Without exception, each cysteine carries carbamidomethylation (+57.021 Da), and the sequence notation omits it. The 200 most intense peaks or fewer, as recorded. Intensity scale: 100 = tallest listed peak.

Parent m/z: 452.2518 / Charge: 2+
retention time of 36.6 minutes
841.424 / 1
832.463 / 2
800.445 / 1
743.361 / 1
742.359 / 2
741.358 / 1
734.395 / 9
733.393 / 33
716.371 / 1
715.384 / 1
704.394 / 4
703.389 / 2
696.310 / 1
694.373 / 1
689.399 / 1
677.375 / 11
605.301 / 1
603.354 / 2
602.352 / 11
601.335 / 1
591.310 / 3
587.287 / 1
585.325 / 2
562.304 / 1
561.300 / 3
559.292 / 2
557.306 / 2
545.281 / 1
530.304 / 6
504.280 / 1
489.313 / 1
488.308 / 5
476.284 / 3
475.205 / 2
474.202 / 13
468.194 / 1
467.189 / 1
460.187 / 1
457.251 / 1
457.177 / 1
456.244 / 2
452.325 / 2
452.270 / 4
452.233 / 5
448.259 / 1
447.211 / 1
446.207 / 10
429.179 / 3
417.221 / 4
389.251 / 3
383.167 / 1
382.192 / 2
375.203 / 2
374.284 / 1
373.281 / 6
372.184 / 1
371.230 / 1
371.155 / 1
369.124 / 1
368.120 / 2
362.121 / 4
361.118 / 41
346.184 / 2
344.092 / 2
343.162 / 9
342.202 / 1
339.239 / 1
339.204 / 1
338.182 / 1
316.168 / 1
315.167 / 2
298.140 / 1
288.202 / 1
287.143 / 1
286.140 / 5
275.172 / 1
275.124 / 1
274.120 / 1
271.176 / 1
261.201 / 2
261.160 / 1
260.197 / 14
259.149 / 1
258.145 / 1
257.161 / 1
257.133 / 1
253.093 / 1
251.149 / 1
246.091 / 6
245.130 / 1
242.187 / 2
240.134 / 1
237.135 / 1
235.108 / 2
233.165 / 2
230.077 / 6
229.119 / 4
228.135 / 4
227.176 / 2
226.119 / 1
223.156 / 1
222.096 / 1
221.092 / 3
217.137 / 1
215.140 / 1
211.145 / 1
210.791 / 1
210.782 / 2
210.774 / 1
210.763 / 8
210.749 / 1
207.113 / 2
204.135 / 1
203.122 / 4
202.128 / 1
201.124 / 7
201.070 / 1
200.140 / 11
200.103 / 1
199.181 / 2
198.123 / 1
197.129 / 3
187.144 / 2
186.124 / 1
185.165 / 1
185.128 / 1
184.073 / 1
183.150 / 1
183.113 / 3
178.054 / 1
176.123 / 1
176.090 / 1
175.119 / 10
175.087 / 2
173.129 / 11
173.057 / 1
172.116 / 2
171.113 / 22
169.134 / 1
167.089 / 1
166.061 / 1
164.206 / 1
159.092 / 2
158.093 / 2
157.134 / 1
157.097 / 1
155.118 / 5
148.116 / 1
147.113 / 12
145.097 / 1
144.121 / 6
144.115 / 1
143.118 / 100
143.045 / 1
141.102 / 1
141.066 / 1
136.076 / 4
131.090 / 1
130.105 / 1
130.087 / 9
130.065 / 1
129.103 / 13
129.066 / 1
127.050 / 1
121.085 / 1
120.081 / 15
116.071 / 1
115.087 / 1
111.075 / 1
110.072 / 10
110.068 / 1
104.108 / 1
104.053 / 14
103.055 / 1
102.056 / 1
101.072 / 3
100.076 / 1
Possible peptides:
1) AVMNDILK (prob. 0.99)
Formula: C39H70N10O12S
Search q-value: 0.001
Taxon: Macrostomum lignano
Order taken from the database: none
Peak annotations:
104.053  immonium M
129.103  y1-H2O
130.087  y1-NH3
130.105  y1-H2O M+1
131.090  y1-NH3 M+1
143.118  a2
144.121  a2 M+1
147.113  y1
148.116  y1 M+1
171.113  b2
172.116  b2 M+1
199.181  internal IL-CO
201.124  internal DI-CO
202.128  internal DI-CO M+1
227.176  internal IL
229.119  internal DI
230.077  internal ND
242.187  y2-H2O
246.091  internal MN
260.197  y2
261.201  y2 M+1
342.202  internal DIL
343.162  internal NDI
361.118  internal MND
362.121  internal MND M+1
373.281  y3
374.284  y3 M+1
456.244  internal NDIL
457.251  internal NDIL M+1
460.187  internal VMND
474.202  internal MNDI
475.205  internal MNDI M+1
488.308  y4
489.313  y4 M+1
585.325  y5-NH3
602.352  y5
603.354  y5 M+1
715.384  y6-H2O
716.371  y6-NH3
733.393  y6
734.395  y6 M+1
832.463  y7

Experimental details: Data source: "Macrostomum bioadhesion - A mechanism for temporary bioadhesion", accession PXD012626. Sampled organism(s): Macrostomum lignano. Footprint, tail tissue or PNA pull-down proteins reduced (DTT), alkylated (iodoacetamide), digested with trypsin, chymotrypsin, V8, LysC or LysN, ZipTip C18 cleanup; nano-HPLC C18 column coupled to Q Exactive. Recorded for this sample: strain: DV1; material: tail tissue; extract: deglycosylated. Protease used: trypsin. The measurements used Q Exactive as the mass spectrometer and HCD for fragmentation.